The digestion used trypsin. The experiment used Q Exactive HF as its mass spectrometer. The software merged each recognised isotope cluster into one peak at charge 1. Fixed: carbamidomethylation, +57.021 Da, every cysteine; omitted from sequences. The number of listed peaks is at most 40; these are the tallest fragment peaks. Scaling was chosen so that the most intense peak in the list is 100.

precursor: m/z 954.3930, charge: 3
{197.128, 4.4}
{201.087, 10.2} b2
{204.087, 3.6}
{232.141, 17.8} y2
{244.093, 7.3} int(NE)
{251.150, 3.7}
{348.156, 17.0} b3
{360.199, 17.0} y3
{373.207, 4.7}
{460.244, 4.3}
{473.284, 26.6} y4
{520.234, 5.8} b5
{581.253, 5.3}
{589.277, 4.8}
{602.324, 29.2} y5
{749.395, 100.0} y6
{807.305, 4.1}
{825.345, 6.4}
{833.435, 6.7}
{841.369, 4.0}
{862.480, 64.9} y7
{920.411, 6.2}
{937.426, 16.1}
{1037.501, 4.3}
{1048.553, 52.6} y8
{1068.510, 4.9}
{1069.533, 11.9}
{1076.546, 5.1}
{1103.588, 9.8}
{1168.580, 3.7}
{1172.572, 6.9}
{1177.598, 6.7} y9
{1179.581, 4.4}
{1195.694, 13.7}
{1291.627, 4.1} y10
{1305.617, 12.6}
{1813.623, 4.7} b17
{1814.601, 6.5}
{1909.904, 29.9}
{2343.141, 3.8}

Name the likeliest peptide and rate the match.
AEFATSDDSDDDDDANEWLFELQGR
Conf.: 99%

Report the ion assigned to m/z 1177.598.
The peak at m/z 1177.598 is the ion y9, which here means the last 9 residues (EWLFELQGR), charge 1+.

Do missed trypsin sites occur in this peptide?
Missed sites: 0.

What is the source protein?
Hyaluronan-binding protein 2-like isoform X1 (LOC141377165, A0AC58H4H8), residues 71 to 95.